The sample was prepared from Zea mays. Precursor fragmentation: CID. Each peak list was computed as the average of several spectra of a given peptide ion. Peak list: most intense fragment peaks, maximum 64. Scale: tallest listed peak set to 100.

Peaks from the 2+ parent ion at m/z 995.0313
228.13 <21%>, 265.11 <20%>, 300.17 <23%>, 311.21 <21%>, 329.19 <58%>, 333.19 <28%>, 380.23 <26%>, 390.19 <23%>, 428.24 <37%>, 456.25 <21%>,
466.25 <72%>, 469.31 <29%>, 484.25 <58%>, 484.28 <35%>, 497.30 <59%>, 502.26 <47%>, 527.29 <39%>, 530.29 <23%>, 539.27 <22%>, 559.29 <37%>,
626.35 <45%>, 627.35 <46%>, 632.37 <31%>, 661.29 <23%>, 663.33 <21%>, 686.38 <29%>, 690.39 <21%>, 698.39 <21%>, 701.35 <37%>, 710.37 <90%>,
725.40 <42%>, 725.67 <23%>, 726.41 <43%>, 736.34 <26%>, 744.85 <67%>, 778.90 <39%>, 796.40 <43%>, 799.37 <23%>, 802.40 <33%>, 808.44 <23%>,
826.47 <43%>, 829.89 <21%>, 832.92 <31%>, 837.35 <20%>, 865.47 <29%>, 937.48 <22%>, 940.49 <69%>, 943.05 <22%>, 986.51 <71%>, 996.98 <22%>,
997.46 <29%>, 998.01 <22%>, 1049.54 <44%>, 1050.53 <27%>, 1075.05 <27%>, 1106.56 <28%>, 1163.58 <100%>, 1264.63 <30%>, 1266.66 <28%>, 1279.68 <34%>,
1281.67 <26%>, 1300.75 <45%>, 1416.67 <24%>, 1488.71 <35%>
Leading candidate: AGVVAVEVTGGPEIPFHPGR - near certain
PTMs: none
Theoretical neutral mass: 1988.0480 Da
Explained intensity: 43%
Cleavages seen: 11 of 19
Assigned peaks: 228.13 = b3, 329.19 = y3, 380.23 = b5-H2O, 466.25 = y4, 469.31 = a6, 497.30 = b6, 626.35 = b7, 710.37 = y6, 725.40 = b8, 796.40 = y15++, 808.44 = b9-H2O, 826.47 = b9, 865.47 = b10-H2O, 940.49 = b11, 986.51 = precursor-NH3++, 1049.54 = y9, 1050.53 = y9 iso1, 1106.56 = y10, 1163.58 = y11, 1264.63 = y12, 1279.68 = b14